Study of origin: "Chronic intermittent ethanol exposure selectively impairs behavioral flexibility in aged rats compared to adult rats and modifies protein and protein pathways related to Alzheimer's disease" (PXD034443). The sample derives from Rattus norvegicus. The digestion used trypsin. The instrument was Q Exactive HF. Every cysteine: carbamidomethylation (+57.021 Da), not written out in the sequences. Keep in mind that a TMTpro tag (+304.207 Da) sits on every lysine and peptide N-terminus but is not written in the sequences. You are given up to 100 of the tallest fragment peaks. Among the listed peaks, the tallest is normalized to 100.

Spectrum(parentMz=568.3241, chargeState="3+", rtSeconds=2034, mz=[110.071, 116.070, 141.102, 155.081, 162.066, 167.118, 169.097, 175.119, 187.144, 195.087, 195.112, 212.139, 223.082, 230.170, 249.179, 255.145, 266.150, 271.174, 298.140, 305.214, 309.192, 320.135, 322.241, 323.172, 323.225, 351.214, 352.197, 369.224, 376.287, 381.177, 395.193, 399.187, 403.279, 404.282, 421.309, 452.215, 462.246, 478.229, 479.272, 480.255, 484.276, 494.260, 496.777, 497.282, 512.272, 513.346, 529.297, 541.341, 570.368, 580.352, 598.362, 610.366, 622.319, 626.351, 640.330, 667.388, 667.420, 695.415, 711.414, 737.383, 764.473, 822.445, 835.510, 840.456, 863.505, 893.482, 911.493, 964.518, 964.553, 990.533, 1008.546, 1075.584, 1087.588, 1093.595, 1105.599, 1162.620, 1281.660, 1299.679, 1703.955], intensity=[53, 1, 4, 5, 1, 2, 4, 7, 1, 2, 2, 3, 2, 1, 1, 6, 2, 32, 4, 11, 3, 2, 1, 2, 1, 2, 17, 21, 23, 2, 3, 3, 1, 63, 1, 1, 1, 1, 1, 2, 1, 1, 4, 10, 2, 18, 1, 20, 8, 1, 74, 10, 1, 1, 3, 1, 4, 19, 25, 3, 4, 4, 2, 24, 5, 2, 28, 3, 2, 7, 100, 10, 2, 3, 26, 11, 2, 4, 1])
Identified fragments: y1 (175.119) | y3 (369.224) | y4 (497.282) | y5 (610.366) | y6 (711.414) | y7 (840.456) | y8 (911.493) | y9 (1008.546) | y10 (1105.599) | y11 (1162.620) | y12 (1299.679) | b1 (404.282) | b2 (541.341) | b2++ (271.174) | b3 (598.362) | b4 (695.415) | b6 (863.505) | b7++ (496.777) | b8 (1093.595) | y2-NH3 (255.145) | y3-H2O (351.214) | y3-NH3 (352.197) | y4-H2O (479.272) | y4-NH3 (480.255) | y7-H2O (822.445) | y8-H2O (893.482) | y9-H2O (990.533) | y10-H2O (1087.588) | y12-H2O (1281.660) | b3-H2O (580.352) | b8-H2O (1075.584) | a1 (376.287) | a2 (513.346) | a3 (570.368) | a4 (667.420) | a6 (835.510) | int PA-CO (141.102) | int GP (155.081) | int PP-CO (167.118) | int PA (169.097) | int HG (195.087) | int PP (195.112) | int PPA (266.150) | int PAE (298.140) | int QPP (323.172) | int PPAE (395.193) | int PAET (399.187) | int PAETL (512.272) | int PAETLQ (640.330) | H immonium (110.071) | whole tag (305.214)
Candidate: VHGPPAETLQPPR
ID confidence: 0.99
Other possibilities: none found
Modified residues: only the fixed ones | Molecular formula: C70[13C]7H124N20[15N]2O21 | Monoisotopic mass: 1701.9487 Da | Error: +1.0 ppm | Matched intensity: 94% | Bonds covered: 11 of 12 | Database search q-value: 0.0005